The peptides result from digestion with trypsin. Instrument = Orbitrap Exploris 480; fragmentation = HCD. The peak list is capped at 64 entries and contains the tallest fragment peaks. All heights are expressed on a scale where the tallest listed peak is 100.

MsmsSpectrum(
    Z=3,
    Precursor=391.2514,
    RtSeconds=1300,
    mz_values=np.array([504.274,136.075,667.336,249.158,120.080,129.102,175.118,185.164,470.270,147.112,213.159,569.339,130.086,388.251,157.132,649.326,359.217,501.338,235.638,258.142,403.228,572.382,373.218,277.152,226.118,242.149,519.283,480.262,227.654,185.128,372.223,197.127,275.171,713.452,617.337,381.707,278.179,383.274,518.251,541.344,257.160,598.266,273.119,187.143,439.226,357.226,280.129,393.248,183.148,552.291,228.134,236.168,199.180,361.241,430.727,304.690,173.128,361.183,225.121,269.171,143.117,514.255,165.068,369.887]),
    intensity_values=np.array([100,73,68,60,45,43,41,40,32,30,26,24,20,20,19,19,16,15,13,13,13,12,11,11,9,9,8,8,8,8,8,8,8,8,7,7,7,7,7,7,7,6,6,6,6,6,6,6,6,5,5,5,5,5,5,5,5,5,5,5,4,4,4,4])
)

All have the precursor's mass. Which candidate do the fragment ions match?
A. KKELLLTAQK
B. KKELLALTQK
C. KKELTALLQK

C
b and y ions matched in the spectrum: 3 for A, 3 for B and 5 for C.

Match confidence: 99%
Matched peaks:
129.10	b2++
130.09	y1-NH3
147.11	y1
257.16	y2-H2O
258.14	y2-NH3
275.17	y2
278.18	y5-NH3++
388.25	y3
501.34	y4